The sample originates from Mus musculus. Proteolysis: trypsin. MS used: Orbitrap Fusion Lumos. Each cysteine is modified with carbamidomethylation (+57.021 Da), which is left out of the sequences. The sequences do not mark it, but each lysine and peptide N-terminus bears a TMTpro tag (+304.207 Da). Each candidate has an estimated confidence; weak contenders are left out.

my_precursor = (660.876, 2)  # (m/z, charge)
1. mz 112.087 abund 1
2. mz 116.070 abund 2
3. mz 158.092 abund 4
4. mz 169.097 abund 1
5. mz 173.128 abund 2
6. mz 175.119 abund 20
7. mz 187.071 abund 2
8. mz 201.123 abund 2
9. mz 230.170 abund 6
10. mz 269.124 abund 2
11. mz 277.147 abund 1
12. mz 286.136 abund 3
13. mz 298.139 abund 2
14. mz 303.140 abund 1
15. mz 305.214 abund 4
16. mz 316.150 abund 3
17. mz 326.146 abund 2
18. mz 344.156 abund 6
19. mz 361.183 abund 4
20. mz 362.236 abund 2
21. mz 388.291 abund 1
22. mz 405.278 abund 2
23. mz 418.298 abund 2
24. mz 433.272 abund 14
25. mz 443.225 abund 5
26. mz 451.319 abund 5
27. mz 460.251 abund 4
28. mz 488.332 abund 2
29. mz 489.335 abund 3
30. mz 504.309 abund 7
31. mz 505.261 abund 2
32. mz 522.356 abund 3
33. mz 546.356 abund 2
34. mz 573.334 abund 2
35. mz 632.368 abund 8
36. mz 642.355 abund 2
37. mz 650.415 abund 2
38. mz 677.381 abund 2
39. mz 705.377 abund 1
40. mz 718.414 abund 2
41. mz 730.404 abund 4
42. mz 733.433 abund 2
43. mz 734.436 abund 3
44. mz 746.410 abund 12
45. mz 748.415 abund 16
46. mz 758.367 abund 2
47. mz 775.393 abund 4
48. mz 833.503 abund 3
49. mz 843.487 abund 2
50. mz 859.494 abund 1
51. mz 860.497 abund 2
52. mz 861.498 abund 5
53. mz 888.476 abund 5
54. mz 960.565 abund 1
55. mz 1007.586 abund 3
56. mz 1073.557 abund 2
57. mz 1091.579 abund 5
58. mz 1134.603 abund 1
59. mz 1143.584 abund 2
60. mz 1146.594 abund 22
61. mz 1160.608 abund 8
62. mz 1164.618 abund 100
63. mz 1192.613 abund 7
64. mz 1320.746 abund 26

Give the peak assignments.
175.12: y1 +R; 361.18: y3 +GE; 460.25: y4 +V; 573.33: y5 +I; 775.39: y7 +DS; 888.48: y8 +L; 433.27: b1 +Q; 546.36: b2 +L; 748.42: b4 +DS; 861.50: b5 +I; 960.57: b6 +V; 158.09: y1-NH3; 344.16: y3-NH3; 443.23: y4-NH3; 642.36: y6-H2O; 758.37: y7-NH3; 730.40: b4-H2O; 843.49: b5-H2O; 405.28: a1; 833.50: a5; 1320.75: p; 298.14: internal LDS-H2O; 316.15: internal LDS; 112.09: imm R-NH3; 305.21: intact tag

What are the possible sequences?
* QLDSIVGER (99%)
Probable co-eluting peptide: GAAQNIIPASTGAAK/3 at m/z 660.06, with 451.32: y1; 504.31: b3; 522.36: y2; 632.37: b4; 650.42: y4; 746.41: b5; 859.49: b6